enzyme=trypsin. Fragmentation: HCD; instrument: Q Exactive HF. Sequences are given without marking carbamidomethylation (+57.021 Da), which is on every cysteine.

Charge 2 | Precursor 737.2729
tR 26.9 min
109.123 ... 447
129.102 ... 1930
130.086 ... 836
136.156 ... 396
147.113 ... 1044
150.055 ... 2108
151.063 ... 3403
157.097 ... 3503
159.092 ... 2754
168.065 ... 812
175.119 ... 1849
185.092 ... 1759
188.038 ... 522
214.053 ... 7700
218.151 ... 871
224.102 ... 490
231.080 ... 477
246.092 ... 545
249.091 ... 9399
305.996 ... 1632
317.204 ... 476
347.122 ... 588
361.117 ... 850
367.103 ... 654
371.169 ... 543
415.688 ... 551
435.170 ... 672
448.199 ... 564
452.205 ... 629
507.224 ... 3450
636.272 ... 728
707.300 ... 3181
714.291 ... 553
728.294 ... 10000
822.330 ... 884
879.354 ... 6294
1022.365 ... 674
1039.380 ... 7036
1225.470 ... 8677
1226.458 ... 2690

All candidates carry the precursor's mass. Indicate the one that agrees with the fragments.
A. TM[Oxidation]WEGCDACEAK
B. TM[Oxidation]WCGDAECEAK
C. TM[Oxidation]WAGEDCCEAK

Option B.

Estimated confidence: 99%
Marked peaks: y1 at 147.113; y2 at 218.151; y4 at 507.224; y5 at 636.272; y6 at 707.300; y7 at 822.330; y8 at 879.354; y9 at 1039.380; y10 at 1225.470; b2 at 249.091; b3 at 435.170; y1-H2O at 129.102; y1-NH3 at 130.086; y9-NH3 at 1022.365; b2-CH4SO at 185.092; b2-H2O at 231.080; b3-CH4SO at 371.169; AEC internal at 361.117; imm(W) at 159.092